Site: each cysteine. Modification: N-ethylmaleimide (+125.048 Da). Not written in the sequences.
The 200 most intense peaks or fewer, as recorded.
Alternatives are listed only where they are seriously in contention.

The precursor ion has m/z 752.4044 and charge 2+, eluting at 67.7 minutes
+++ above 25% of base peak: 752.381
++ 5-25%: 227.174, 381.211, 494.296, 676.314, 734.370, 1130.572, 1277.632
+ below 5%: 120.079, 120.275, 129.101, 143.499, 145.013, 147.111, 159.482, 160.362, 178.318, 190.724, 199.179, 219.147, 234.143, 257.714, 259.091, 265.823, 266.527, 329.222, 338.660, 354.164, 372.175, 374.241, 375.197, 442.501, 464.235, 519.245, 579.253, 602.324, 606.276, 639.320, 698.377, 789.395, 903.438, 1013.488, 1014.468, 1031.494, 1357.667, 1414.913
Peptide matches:
  ILFVQNLPDDTTK (0.99)
Mods: none
Theoretical neutral mass: 1502.7981 Da
Precursor mass error: -2.5 ppm
Share of listed intensity explained: 28%
Precursor neutral mass: 1502.794 Da
Labelled peaks: y1 = 147.111, y4 = 464.235, y5 = 579.253, y6 = 676.314, y6++ = 338.660, y7 = 789.395, y8 = 903.438, y9 = 1031.494, y10 = 1130.572, y11 = 1277.632, y11++ = 639.320, b2 = 227.174, b3 = 374.241, y1-H2O = 129.101, y9-H2O = 1013.488, y9-NH3 = 1014.468, b6-NH3 = 698.377, a2 = 199.179, Imm-F = 120.079

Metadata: Species listed for the study: Yarrowia lipolytica and Rhodotorula toruloides. Proteolysis was carried out with trypsin. The method of fragmentation was HCD.